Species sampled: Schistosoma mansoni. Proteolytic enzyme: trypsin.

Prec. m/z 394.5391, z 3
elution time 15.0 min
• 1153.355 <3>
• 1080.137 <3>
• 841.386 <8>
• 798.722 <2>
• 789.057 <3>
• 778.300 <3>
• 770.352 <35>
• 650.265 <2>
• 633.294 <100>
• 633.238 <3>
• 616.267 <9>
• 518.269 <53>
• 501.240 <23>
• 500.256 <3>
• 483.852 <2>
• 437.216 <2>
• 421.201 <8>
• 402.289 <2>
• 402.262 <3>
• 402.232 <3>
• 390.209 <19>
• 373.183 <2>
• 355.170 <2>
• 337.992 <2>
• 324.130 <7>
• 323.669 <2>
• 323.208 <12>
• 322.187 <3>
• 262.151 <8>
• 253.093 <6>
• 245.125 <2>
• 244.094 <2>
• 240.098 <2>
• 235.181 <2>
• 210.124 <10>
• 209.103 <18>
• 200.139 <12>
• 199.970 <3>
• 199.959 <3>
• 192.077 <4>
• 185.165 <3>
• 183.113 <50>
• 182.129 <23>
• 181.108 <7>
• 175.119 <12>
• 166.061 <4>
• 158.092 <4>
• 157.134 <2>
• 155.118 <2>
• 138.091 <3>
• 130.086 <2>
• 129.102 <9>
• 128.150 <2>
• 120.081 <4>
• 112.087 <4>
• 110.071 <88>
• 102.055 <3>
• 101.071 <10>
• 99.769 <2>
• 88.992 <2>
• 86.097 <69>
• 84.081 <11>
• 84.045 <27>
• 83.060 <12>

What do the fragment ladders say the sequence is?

Precursor m/z 394.5391 at 3+ works out to 1180.595 Da neutral mass.

y series, C-terminal end first, starting from the mass of water plus a proton (19.018):
y1 175.119: +156.101 = R
y2 262.151: +87.032 = S
y3 390.209: +128.058 = Q
y4 518.269: +128.060 = Q
y5 633.294: +115.025 = D
y6 770.352: +137.058 = H
y7 841.386: +71.034 = A
What is left from the last y ion to MH+: 340.22 = an unread stretch

The steps fix [gap 340.22]AHDQQSR, where a mass stands for residues that they leave open.

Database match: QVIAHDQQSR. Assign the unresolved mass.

QVI weighs 340.211, for the gap of 340.22.
The whole peptide comes to 1180.595 Da, against 1180.595 measured.

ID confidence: almost certain, 99%
Ions assigned:
| m/z | ion |
|---|---|
| 175.119 | y1+ |
| 262.151 | y2+ |
| 390.209 | y3+ |
| 518.269 | y4+ |
| 633.294 | y5+ |
| 770.352 | y6+ |
| 841.386 | y7+ |
| 421.201 | y7++ |
| 158.092 | y1-NH3+ |
| 245.125 | y2-NH3+ |
| 373.183 | y3-NH3+ |
| 500.256 | y4-H2O+ |
| 501.240 | y4-NH3+ |
| 616.267 | y5-NH3+ |
| 210.124 | b2-H2O+ |
| 323.208 | b3-H2O+ |
| 323.669 | b6-H2O++ |
| 101.071 | a1+ |
| 200.139 | a2+ |
| 181.108 | internal AH-CO |
| 209.103 | internal AH |
| 244.094 | internal DQ |
| 253.093 | internal HD |
| 322.187 | internal IAH |
| 324.130 | internal AHD |
| 437.216 | internal IAHD |
| 84.045 | Imm-Q-NH3 |
| 86.097 | Imm-L/I |
| 110.071 | Imm-H |
| 112.087 | Imm-R-NH3 |